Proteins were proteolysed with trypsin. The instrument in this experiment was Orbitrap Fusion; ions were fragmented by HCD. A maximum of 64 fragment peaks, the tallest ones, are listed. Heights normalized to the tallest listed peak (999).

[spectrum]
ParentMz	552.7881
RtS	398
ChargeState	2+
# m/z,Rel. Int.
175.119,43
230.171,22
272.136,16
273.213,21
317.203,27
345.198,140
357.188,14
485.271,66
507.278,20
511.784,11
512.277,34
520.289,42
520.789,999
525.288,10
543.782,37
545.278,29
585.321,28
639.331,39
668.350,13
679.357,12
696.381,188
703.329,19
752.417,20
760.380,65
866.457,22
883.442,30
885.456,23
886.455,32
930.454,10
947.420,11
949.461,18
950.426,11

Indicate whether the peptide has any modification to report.
Yes. Modification(s): a TMT 6/10/11-plex tag on the N-terminus and oxidation on M3.

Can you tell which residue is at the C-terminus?
Arginine (R)

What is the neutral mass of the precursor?
By the relation M = (m/z − 1.00728) × 2, M is 1103.562 Da.

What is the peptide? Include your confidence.
(+229.16)-DPM(+15.99)NINR, near certain, 98%

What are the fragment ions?
- y1, 175.119
- y6, 760.380
- b1, 345.198
- b4, 703.329
- b6, 930.454
- y2-NH3, 272.136
- y6-CH4SO, 696.381
- b3-CH4SO, 525.288
- b4-CH4SO, 639.331
- b5-CH4SO, 752.417
- b6-CH4SO, 866.457
- a1, 317.203
- parent-CH4SO++, 520.789
- parent-H2O++, 543.782
- cleaved tag, 230.171